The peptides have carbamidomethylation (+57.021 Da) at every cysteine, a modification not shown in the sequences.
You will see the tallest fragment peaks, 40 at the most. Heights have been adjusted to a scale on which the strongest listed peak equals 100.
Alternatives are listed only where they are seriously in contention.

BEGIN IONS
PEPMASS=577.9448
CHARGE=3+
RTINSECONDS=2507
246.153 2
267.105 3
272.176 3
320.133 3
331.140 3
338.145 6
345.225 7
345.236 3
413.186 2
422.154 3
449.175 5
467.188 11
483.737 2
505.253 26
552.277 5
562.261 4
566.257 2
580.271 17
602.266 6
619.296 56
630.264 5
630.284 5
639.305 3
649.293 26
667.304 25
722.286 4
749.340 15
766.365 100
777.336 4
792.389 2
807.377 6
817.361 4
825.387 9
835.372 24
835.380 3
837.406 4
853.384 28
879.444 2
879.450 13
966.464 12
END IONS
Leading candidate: EHAELSWIFNCVAR, probability 0.99
PTMs: only the fixed ones
Molecular formula: C77H114N22O22S
Calculated monoisotopic mass: 1730.8199 Da
Mass error: -4.2 ppm
Share of listed intensity explained: 89%
Bond coverage: 11 of 13
Protein's organism: Caulobacter vibrioides
Order not shown by the fragments: E1-H2, A13-R14
Fragment annotation:
246.153: y2
267.105: b2
320.133: b3-H2O
331.140: int. CVA
338.145: b3
345.225: y3
449.175: b4-H2O
467.188: b4
483.737: b8++
505.253: y4
552.277: a5
562.261: b5-H2O
580.271: b5
602.266: y5-NH3
619.296: y5
639.305: a6
649.293: b6-H2O
667.304: b6
749.340: y6-NH3
766.365: y6
825.387: a7
835.372: b7-H2O
853.384: b7
879.450: y7
966.464: b8

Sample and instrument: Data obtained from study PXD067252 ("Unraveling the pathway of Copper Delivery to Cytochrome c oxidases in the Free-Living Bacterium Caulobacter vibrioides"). The sample was taken from Caulobacter vibrioides NA1000. Sample details: strain: NA1000; material: whole cells. Protein cleavage by trypsin. Note that the instrument was timsTOF Pro.